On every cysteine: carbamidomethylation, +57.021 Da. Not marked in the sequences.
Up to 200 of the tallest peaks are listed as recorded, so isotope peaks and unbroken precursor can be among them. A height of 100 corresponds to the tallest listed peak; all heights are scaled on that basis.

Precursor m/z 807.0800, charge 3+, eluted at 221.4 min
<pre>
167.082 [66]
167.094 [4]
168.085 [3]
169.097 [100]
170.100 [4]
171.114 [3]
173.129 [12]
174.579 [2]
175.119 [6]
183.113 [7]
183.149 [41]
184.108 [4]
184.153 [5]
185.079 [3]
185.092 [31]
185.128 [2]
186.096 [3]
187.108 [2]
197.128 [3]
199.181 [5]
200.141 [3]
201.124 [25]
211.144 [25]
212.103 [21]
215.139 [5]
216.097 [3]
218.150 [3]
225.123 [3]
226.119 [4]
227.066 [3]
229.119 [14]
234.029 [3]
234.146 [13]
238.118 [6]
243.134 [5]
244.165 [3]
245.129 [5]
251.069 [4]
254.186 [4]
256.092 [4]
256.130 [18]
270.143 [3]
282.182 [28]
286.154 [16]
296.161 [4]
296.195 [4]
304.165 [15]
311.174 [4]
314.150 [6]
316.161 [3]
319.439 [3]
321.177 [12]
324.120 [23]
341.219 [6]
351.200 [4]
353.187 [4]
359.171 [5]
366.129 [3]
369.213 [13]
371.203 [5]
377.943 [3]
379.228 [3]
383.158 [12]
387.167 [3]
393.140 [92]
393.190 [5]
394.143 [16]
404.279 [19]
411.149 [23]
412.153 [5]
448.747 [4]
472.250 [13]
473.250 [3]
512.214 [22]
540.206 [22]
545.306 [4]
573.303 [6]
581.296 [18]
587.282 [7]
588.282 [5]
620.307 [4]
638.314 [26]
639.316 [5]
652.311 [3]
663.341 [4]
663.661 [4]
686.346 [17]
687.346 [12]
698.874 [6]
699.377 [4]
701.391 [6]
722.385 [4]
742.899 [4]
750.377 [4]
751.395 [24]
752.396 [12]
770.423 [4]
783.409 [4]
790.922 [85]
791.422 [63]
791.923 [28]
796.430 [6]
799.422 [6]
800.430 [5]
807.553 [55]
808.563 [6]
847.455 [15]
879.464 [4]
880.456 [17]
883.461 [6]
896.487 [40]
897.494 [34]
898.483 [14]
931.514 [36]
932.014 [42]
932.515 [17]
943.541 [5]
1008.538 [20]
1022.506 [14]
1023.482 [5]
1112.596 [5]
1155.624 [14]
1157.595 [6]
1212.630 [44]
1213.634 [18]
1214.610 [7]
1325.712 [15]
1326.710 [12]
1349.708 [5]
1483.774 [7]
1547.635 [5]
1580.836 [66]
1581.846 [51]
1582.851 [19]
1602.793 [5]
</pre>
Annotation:
mz,ion
234.146,y2
321.177,y3
581.296,y5
638.314,y6
751.395,y7
880.456,y8
1008.538,y9
1155.624,y10
1212.630,y11
1325.712,y12
698.874,y13²⁺
1483.774,y14
1580.836,y15
790.922,y15²⁺
847.455,y16²⁺
931.514,y18²⁺
699.377,y20³⁺
227.066,b2
324.120,b3
411.149,b4
1023.482,b10
620.307,y6-H2O
393.140,b4-H2O
540.206,b5-H2O
383.158,a4
167.082,int(PS-H2O)
169.097,int(PA)
171.114,int(LG)
183.149,int(IP-CO)
185.092,int(PS)
185.128,int(AI)
211.144,int(IP)
215.139,int(EL-CO)
225.123,int(EL-H2O)
238.118,int(PSA-H2O)
243.134,int(EL)
245.129,int(FP)
256.130,int(PSA)
282.182,int(PAI)
369.213,int(AIPS)
573.303,int(PSALGF)
168.085,int(PS-H2O) 13C
170.100,int(PA) 13C
184.153,int(IP-CO) 13C
186.096,int(PS) 13C
394.143,b4-H2O 13C
412.153,b4 13C
639.316,y6 13C
752.396,y7 13C
791.422,y15²⁺ 13C
791.923,y15²⁺ 13C2
932.014,y18²⁺ 13C
932.515,y18²⁺ 13C2
1213.634,y11 13C
1326.710,y12 13C
1581.846,y15 13C
1582.851,y15 13C2
Peptide: (pyro)-QDPSFPAIPSALGFKELGPYSSK
Reliability: 99%
Theoretical neutral mass: 2418.2107 Da | Explained intensity: 68% | Taxon: Homo sapiens | Precursor neutral mass: 2418.218 Da | Order not fixed by the main ion series: Q1-D2, P6-A7, P19-Y20, S22-K23

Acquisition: Sample organism: Homo sapiens. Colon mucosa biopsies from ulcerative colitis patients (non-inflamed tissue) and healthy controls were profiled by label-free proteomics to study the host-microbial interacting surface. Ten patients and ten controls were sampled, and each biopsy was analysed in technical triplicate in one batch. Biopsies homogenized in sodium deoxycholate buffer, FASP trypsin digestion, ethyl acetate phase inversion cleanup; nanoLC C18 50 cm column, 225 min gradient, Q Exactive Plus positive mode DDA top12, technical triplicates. Sample details: material: colon mucosa biopsy (sigmoid); clinical group: ulcerative colitis (non-inflamed tissue); method: nanoLC C18, Q Exactive Plus, positive DDA, label-free. Fragmentation technique: HCD.